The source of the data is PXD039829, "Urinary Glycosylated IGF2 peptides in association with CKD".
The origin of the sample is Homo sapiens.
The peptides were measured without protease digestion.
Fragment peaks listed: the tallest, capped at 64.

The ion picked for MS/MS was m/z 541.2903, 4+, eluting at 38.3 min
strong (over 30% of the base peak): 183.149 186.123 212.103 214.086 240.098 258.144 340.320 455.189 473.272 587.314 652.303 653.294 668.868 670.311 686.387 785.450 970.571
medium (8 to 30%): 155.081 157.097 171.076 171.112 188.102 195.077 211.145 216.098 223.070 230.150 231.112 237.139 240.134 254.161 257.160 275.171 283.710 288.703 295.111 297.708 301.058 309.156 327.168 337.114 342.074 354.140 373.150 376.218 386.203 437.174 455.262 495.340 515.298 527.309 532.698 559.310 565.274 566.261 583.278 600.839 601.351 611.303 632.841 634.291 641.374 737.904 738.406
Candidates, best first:
  EQNTKSPLFM[+15.9949]GKVVNPTQK (prob. 0.90)
Chemical formula: C94H156N26O30S | Theoretical neutral mass: 2161.1201 Da | Precursor mass error: +5.5 ppm | Matched intensity: 60% | Backbone bonds with an ion: 10 of 18 | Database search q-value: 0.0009 | Residues the ladder does not order: E1-S6, P7-L8, G11-K12, Q18-K19
Interpreted peaks: y2 (275.171), y3 (376.218), y4 (473.272), y4^2 (237.139), y5 (587.314), y6 (686.387), y7 (785.450), y9 (970.571), y10^2 (559.310), y11^2 (632.841), y13^2 (737.904), y2-18 (257.160), y2-17 (258.144), y4-18 (455.262), y10-64^2 (527.309), y11-64^2 (600.839), b2-18 (240.098), b3-18 (354.140), b4-18 (455.189), b5-18 (583.278), b6-18 (670.311), internal PL-28 (183.149), internal GK (186.123), internal NT-28 (188.102), internal PL (211.145), internal NP (212.103), internal NT (216.098), internal TK (230.150), internal FM[+15.9949] (295.111), internal PTQ-18 (309.156), internal PTQ (327.168), y13^2 isotope (738.406)